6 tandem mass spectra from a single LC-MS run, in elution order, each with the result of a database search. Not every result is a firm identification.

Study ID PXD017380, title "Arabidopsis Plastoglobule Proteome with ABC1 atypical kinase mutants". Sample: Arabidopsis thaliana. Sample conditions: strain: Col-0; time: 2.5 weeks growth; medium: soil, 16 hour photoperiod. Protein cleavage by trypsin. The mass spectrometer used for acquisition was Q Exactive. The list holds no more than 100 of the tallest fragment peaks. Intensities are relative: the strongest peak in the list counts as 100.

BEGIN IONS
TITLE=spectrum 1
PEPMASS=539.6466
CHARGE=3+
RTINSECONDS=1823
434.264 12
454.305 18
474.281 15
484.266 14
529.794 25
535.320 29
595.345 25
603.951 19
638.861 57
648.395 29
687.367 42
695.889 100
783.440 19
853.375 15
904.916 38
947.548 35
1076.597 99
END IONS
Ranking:
1. LLNSIENK[+57.0215]ITLSSK, probability 0.75
Peak identities:
434.26 → y4
474.28 → y8++
529.79 → y9-H2O++
595.35 → y10++
638.86 → y11++
648.40 → y6
687.37 → y12-NH3++
695.89 → y12++
947.55 → y8
1076.60 → y9

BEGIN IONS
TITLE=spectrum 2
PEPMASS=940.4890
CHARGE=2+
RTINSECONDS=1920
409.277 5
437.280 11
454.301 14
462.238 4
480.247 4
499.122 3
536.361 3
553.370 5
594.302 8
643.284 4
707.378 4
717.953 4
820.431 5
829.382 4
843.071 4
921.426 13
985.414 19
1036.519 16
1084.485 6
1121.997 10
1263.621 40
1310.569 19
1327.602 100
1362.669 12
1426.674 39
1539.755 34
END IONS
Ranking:
1. QIVLVGSM[+15.9949]GGTNINHPLN, probability 0.90
Modified residues: oxidation on M8; Error: +0.7 ppm
Peak identities:
437.28 → b4-NH3
454.30 → b4
553.37 → b5
594.30 → y5
707.38 → y6
1036.52 → y10
1310.57 → y13-NH3
1327.60 → y13
1362.67 → y14-CH4SO
1426.67 → y14
1539.76 → y15

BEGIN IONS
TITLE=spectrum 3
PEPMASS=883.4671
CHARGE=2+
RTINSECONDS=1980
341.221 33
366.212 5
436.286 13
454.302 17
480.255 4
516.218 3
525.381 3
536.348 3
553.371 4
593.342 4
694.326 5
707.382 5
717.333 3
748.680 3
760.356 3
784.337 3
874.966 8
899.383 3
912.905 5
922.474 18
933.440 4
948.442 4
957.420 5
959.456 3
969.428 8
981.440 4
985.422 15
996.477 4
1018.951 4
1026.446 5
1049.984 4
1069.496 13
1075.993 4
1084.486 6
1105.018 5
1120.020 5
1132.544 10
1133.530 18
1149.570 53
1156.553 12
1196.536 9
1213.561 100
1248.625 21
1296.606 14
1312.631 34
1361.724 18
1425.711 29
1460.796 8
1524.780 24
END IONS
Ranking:
1. QIVLVGSM[+15.9949]GGTNINHPL, probability 0.99
Modified residues: oxidation on M8; Error: +0.2 ppm
Peak identities:
341.22 → b3
366.21 → y3
436.29 → b4-H2O
454.30 → b4
480.26 → y4
536.35 → b5-NH3
553.37 → b5
593.34 → y5
707.38 → y6
922.47 → y9
1149.57 → y12-CH4SO
1156.55 → y11
1196.54 → y12-NH3
1213.56 → y12
1248.63 → y13-CH4SO
1312.63 → y13
1361.72 → y14-CH4SO
1425.71 → y14
1524.78 → y15

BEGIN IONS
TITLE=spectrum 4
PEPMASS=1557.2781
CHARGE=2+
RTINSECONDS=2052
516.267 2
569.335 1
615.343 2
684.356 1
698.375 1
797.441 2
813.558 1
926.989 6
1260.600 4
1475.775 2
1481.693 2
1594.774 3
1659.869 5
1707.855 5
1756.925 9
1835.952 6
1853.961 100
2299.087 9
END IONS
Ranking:
1. SSLVEVSIGGESDPPPSSSGSGGDDKQIALLK, probability 0.90
Modified residues: none; Error: +0.1 ppm
Peak identities:
516.27 → b5
615.34 → b6
684.36 → b7-H2O
797.44 → b8-H2O
813.56 → y7
1260.60 → b13
1475.78 → y15
1659.87 → y17
1756.93 → y18
1835.95 → y19-H2O
1853.96 → y19
2299.09 → y24

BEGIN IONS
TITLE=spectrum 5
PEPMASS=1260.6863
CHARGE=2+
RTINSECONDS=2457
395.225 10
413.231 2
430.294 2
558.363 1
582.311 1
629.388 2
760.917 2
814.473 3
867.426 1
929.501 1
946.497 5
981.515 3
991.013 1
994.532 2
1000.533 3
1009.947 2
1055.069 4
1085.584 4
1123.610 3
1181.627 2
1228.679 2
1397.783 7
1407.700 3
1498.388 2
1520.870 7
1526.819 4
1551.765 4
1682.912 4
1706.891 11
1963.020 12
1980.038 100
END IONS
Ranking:
1. [+42.0106]-AVSIKPEAGVEGLNIADNAAQLIGK, probability 0.40
Peak identities:
395.23 → b4-H2O
558.36 → y5
582.31 → b12-NH3++
629.39 → y6
760.92 → b15++
814.47 → y8
929.50 → y9
946.50 → b19++
981.52 → y20-H2O++
1000.53 → y10
1123.61 → b11
1397.78 → y14
1526.82 → y15
1682.91 → y17
1706.89 → b17
1963.02 → b20
1980.04 → y20

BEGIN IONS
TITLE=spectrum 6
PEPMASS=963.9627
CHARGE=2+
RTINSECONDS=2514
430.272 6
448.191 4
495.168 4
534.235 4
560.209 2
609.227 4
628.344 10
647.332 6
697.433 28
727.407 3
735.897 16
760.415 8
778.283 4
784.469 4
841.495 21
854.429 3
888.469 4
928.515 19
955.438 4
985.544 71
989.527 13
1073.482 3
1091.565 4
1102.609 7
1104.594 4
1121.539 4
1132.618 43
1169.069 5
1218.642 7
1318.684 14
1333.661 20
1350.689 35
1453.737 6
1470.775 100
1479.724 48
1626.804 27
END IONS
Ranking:
1. WNFEW[+31.9898]FGSGSPGLLAAR, probability 0.90
Modified residues: dioxidation on W5; Error: +2.5 ppm
Peak identities:
430.27 → y4
448.19 → b3
560.21 → b4-NH3
609.23 → int. NFEW[+31.9898]
697.43 → y7
778.28 → b5-NH3
784.47 → y8
841.50 → y9
928.52 → y10
955.44 → prec-NH3++
985.54 → y11
1132.62 → y12
1333.66 → y13-NH3
1350.69 → y13
1479.72 → y14
1626.80 → y15